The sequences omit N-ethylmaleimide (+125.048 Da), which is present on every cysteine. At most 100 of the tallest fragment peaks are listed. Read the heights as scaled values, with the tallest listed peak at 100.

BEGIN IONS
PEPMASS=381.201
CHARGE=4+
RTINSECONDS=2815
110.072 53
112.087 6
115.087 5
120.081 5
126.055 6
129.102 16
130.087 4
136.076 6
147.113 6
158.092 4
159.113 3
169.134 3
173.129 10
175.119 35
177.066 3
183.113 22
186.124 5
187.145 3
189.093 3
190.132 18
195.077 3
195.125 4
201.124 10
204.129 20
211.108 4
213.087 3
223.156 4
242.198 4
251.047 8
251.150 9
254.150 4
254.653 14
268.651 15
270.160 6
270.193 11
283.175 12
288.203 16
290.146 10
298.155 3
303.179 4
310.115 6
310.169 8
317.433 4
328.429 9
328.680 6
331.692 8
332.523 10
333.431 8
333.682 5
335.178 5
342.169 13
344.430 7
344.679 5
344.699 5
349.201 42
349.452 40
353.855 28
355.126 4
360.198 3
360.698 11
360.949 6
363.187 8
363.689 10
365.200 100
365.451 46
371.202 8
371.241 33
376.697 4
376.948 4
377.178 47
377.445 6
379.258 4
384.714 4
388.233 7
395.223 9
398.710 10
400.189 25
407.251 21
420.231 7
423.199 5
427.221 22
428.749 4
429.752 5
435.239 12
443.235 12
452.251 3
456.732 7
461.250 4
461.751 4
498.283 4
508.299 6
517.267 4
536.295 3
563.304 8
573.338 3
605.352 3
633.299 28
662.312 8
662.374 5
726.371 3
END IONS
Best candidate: RLHEM[Oxidation]LGPHM[Oxidation]LR (prob. 99%)
Theoretical neutral mass: 1520.7704 Da; Intensity explained: 45%; Cleavages seen: 9 of 11; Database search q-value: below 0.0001; Residues whose order the peaks leave open: R1-L2, P8-H9
Assignments: 110.07 [imm H], 112.09 [imm R-NH3], 158.09 [y1-NH3], 175.12 [y1], 195.13 [b3-H2O^2+], 204.13 [b3^2+], 242.20 [a2], 268.65 [b4^2+], 270.19 [b2], 288.20 [y2], 303.18 [y5-CH4SO^2+], 331.69 [y6-CH4SO^2+], 335.18 [y5^2+], 342.17 [b5^2+], 363.19 [b9^3+], 363.69 [y6^2+], 365.20 [precursor-CH4SO^4+], 365.45 [precursor-CH4SO^4+ isotope], 371.24 [y3-CH4SO], 376.70 [precursor-H2O^4+], 376.95 [precursor-NH3^4+], 379.26 [a3], 388.23 [y7-CH4SO^2+], 398.71 [b6^2+], 407.25 [b3], 420.23 [y7^2+], 427.22 [b7^2+], 435.24 [y3], 508.30 [a4], 536.30 [b4], 605.35 [y5-CH4SO], 662.37 [y6-CH4SO], 726.37 [y6]

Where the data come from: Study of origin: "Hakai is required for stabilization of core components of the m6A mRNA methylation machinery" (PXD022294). The sample material stems from Drosophila melanogaster. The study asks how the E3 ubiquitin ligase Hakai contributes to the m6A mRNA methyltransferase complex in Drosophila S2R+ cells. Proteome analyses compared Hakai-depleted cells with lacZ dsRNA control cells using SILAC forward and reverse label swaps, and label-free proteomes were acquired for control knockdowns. The proteins underwent trypsin digestion. The spectra come from Q Exactive Plus, and fragmentation was by HCD.